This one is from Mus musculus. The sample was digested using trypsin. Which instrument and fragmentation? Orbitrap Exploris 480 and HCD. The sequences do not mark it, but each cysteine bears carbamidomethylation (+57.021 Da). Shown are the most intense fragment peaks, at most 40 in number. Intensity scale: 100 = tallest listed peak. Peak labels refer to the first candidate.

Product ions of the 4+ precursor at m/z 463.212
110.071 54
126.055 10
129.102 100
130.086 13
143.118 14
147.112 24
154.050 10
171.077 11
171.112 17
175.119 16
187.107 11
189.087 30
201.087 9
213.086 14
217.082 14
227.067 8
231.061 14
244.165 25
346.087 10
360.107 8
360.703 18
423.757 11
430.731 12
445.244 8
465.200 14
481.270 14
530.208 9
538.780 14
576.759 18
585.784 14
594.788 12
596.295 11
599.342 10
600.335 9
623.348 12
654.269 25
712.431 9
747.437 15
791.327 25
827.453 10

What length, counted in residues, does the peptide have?
Its length is 16 residues.

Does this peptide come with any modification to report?
No, none.

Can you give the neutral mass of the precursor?
1848.819 Da; that is (m/z − 1.00728) times 4.

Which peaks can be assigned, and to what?
147.112 y1 | 747.437 y6 | 423.757 y7++ | 481.270 y8++ | 538.780 y9++ | 596.295 y10++ | 171.112 b2 | 530.208 b5 | 129.102 y1-H2O | 130.086 y1-NH3 | 143.118 a2 | 346.087 internal DDD

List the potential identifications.
VAEDDEDDDVDTKKQK
Reliability: 99%

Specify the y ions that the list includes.
y1, y6, y7, y8, y9 and y10.